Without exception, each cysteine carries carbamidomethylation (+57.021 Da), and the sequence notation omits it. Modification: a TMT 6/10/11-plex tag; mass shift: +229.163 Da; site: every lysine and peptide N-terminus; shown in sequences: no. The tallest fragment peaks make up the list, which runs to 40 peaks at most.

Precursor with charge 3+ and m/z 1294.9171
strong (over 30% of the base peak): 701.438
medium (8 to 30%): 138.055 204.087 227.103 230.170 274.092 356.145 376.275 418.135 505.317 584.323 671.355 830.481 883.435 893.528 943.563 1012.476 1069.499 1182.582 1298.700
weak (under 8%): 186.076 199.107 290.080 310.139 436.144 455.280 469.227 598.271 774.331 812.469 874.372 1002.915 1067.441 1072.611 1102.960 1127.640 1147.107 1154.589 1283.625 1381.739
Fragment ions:
y1 +K: 376.275
y2 +E: 505.317
y4 +PV: 701.438
y5 +E: 830.481
y6 +L: 943.563
y7 +E: 1072.611
y9 +PE: 1298.700
b3 +GPA: 455.280
b4 +E: 584.323
b5 +S: 671.355
b7 +PD: 883.435
b8 +E: 1012.476
b9 +G: 1069.499
b10 +I: 1182.582
b11 +T: 1283.625
y5-H2O: 812.469
y10-H3PO4: 1381.739
a10: 1154.589
internal-PE-CO: 199.107
internal-PE: 227.103
internal-EC: 290.080
internal-PEE: 356.145
internal-CEQ: 418.135
internal-PEEL: 469.227
internal-PEELE: 598.271
tag ion: 230.170
Candidate sequences: {"GPAESPDEGITTTEGEGECEQT[Phospho]PEELEPVEK": "90%"}
Mods: phosphorylation on T22
Monoisotopic mass: 3881.7331 Da
Explained intensity: 80%
Bonds covered: 15 of 30
Taxon: Homo sapiens
Precursor neutral mass: 3881.729 Da
Order not fixed by the main ion series: G1-A3, P6-D7, T12-T22, P23-E24, P28-V29

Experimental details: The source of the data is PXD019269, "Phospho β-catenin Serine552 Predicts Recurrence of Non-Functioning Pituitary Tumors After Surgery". Sample origin: Homo sapiens. Experimental condition: material: pituitary tumour tissue; clinical group: non-functioning pituitary tumour; extract: TiO2 phosphopeptide enrichment; tmt channels: non-invasive/non-recurrent (126), invasive (127, 129), recurrent (130); fraction: bRPLC fraction 11. Proteolysis: trypsin. The fragmentation method was HCD, and the measurements were made on LTQ Orbitrap.